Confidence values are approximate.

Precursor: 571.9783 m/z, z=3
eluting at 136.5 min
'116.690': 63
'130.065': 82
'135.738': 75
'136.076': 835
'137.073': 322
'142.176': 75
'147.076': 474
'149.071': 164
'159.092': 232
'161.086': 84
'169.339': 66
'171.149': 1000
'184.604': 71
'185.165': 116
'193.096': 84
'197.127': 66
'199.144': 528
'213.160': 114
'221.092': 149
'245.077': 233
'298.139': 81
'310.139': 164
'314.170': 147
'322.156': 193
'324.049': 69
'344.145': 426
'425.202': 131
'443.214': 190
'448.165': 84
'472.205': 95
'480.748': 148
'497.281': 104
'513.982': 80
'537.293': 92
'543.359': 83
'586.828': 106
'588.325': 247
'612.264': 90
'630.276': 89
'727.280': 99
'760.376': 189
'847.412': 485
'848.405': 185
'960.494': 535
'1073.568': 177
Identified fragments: y4 at 588.325 | y6 at 760.376 | y7 at 847.412 | y8 at 960.494 | y8++ at 480.748 | y9 at 1073.568 | y9++ at 537.293 | y10++ at 586.828 | b2 at 199.144 | b4 at 443.214 | b4-H2O at 425.202 | a2 at 171.149 | int(VI-CO) at 185.165 | int(VI) at 213.160 | int(ED) at 245.077 | int(DVV) at 314.170 | int(VED) at 344.145 | Y immonium at 136.076
Candidate: VVEDVVILSGDHLYR (almost certain, 99%)
Modified residues: none
Elemental formula: C77H124N20O24
Monoisotopic mass: 1712.9097 Da

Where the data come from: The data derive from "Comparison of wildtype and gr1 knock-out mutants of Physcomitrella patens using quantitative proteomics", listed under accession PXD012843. organism=Physcomitrium patens. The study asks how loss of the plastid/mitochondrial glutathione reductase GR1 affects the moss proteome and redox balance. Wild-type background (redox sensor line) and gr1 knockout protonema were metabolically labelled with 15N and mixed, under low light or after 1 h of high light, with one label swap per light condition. Sample conditions: material: protonema; treatment: high light; time: 1 h; mixed genotypes: wild type background (plastid roGFP2 sensor line) and gr1 knockout. Proteolysis: trypsin. Spectra were recorded on Q Exactive using HCD fragmentation.